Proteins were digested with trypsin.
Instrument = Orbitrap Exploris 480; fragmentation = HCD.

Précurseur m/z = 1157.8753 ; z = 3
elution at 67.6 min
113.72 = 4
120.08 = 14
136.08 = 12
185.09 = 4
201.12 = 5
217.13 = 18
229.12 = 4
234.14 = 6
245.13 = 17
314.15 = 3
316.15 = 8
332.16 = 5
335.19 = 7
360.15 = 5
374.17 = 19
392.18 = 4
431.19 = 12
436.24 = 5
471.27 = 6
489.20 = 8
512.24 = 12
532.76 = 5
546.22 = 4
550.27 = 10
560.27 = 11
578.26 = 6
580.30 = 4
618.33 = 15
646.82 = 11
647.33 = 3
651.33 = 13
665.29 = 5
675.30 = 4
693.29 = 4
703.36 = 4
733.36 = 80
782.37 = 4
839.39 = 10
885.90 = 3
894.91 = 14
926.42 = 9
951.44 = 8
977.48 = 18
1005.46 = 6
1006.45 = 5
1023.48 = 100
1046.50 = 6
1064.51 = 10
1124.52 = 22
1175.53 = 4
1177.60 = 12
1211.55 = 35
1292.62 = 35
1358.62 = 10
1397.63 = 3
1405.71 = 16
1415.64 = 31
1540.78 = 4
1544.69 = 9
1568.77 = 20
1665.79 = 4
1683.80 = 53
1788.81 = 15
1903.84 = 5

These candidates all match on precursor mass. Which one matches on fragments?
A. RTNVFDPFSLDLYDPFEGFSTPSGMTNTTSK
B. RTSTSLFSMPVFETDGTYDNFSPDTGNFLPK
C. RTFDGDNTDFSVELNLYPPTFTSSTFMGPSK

Option A, RTNVFDPFSLDLYDPFEGFSTPSGMTNTTSK. Matched b and y ions stand at 30 for A, 0 for B and 1 for C.

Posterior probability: 0.99
Marked peaks: [(120.08, "imm F"), (136.08, "imm Y"), (185.09, "internal-PS"), (201.12, "internal-SL"), (217.13, "internal-PF-CO"), (229.12, "internal-LD"), (234.14, "y(2)"), (245.13, "internal-PF"), (314.15, "internal-PFS-H2O"), (316.15, "internal-SLD"), (332.16, "internal-PFS"), (335.19, "y(3)"), (360.15, "internal-FDP"), (374.17, "internal-PFE"), (392.18, "internal-DLY"), (431.19, "internal-PFEG"), (436.24, "y(4)"), (471.27, "b(4)"), (489.20, "internal-DPFE"), (512.24, "y(10)++"), (532.76, "b(9)++"), (560.27, "internal-PFSLD"), (578.26, "internal-PFEGF"), (580.30, "b(10)-H2O++"), (618.33, "b(5)"), (646.82, "b(11)++"), (651.33, "y(6)"), (665.29, "internal-PFEGFS"), (703.36, "b(12)++"), (733.36, "b(6)"), (782.37, "y(7)"), (839.39, "y(8)"), (885.90, "y(17)-H2O++"), (894.91, "y(17)++"), (926.42, "y(9)"), (977.48, "b(8)"), (1005.46, "y(10)-H2O"), (1006.45, "y(10)-NH3"), (1023.48, "y(10)"), (1046.50, "b(9)-H2O"), (1064.51, "b(9)"), (1124.52, "y(11)"), (1177.60, "b(10)"), (1211.55, "y(12)"), (1292.62, "b(11)"), (1358.62, "y(13)"), (1397.63, "y(14)-H2O"), (1405.71, "b(12)"), (1415.64, "y(14)"), (1540.78, "a(13)"), (1544.69, "y(15)"), (1568.77, "b(13)"), (1665.79, "b(14)-H2O"), (1683.80, "b(14)"), (1788.81, "y(17)"), (1903.84, "y(18)")]